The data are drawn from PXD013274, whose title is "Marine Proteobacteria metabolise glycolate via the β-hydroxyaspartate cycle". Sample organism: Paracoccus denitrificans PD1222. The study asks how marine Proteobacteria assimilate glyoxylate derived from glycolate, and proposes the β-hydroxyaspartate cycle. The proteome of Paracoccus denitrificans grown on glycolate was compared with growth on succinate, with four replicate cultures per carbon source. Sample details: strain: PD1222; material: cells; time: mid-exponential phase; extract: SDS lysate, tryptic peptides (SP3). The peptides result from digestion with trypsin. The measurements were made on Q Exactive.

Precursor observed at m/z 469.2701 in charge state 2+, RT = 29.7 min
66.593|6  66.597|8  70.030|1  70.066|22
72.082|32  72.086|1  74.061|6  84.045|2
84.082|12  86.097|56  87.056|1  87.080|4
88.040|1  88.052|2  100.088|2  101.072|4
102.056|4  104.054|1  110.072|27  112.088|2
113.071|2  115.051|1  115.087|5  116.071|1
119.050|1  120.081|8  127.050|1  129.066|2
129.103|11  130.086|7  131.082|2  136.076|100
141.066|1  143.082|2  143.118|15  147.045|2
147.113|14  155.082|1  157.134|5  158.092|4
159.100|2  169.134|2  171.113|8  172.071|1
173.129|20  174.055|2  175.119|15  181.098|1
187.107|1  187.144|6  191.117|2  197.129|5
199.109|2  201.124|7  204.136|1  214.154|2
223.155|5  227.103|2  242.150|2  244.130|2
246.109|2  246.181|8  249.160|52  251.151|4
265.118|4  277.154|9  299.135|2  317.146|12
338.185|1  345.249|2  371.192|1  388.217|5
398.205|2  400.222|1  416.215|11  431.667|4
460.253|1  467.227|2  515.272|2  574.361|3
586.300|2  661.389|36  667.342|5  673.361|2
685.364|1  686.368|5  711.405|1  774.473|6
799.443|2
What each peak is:
- 72.082: imm(V)
- 84.082: imm(K-NH3)
- 86.097: imm(L/I)
- 115.087: int. AA-CO
- 129.103: y(1)-H2O+
- 130.086: y(1)-NH3+
- 136.076: imm(Y)
- 143.082: int. AA
- 143.118: int. AV-CO
- 147.113: y(1)+
- 171.113: int. AV
- 173.129: int. LS-CO
- 201.124: int. LS
- 242.150: int. AAV
- 246.109: int. SSA
- 246.181: y(2)+
- 249.160: a(2)+
- 277.154: b(2)+
- 317.146: int. SSAA
- 345.249: y(3)+
- 574.361: y(6)+
- 661.389: y(7)+
- 774.473: y(8)+
Plausible peptides:
#1 YLSSAAVVK (0.99)
Modifications: none; Matched intensity: 64%; Protein match: Extracellular solute-binding protein, family 5 (Pden_0239, A1AYK9); Residues: 432-440; Protein's organism: Paracoccus denitrificans; Neutral mass: 936.526 Da; Order taken from the database: S4-A6